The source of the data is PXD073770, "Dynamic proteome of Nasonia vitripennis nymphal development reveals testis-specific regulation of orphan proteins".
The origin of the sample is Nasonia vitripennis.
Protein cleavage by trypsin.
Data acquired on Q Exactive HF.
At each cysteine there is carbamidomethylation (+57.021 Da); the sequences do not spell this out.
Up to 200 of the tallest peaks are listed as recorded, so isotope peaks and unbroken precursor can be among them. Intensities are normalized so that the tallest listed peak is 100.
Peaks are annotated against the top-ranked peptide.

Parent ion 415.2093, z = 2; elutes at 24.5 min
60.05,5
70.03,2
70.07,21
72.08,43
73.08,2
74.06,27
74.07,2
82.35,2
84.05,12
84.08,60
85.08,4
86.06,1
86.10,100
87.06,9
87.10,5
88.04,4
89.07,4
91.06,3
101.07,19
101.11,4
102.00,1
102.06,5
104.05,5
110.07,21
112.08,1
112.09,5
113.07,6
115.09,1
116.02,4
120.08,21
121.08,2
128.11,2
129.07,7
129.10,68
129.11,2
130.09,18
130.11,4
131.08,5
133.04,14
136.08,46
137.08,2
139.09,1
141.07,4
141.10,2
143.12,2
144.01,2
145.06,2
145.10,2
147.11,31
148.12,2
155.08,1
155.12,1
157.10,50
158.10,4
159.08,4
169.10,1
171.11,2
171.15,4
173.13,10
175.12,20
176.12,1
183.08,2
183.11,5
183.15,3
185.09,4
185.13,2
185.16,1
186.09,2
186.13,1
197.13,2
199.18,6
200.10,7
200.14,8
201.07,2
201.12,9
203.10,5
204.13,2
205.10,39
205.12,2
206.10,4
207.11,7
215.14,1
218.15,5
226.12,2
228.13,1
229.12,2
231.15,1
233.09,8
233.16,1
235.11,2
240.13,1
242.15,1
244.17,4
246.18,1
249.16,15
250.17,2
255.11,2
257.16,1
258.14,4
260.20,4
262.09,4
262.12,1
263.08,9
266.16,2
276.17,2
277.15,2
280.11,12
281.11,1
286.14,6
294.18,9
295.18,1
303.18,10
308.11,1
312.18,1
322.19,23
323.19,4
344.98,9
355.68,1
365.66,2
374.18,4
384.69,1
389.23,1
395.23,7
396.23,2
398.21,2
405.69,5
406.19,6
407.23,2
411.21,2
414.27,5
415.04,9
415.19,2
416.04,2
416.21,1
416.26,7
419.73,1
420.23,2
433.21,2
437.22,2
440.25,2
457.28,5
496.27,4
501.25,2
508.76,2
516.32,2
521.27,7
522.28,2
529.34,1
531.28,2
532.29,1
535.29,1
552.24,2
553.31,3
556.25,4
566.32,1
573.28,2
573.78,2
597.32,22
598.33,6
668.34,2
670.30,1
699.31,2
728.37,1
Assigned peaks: y1+ = 147.11, y2+ = 294.18, y3+ = 395.23, y4+ = 496.27, y5+ = 597.32, y6+ = 728.37, b2+ = 233.09, y1-H2O+ = 129.10, y1-NH3+ = 130.09, y2-H2O+ = 276.17, y2-NH3+ = 277.15, y6-H2O++ = 355.68, a1+ = 74.06, a2+ = 205.10, Imm-K-NH3 = 84.08, Imm-K = 101.11, Imm-M = 104.05, Imm-F = 120.08, Imm-K-NH3 M+1 = 85.08, Imm-F M+1 = 121.08, y1-H2O+ M+1 = 130.11, y1+ M+1 = 148.12, a2+ M+1 = 206.10, y2+ M+1 = 295.18, y3+ M+1 = 396.23, y5+ M+1 = 598.33
Proposed peptide: TMTTTFK (confidence 99%)
Error: -1.3 ppm | Intensity explained: 31% | From protein: Uncharacterized protein (100118159, A0A7M7G394) | Organism: Nasonia vitripennis | Observed mass: 828.404 Da | Stretches of unproven order: none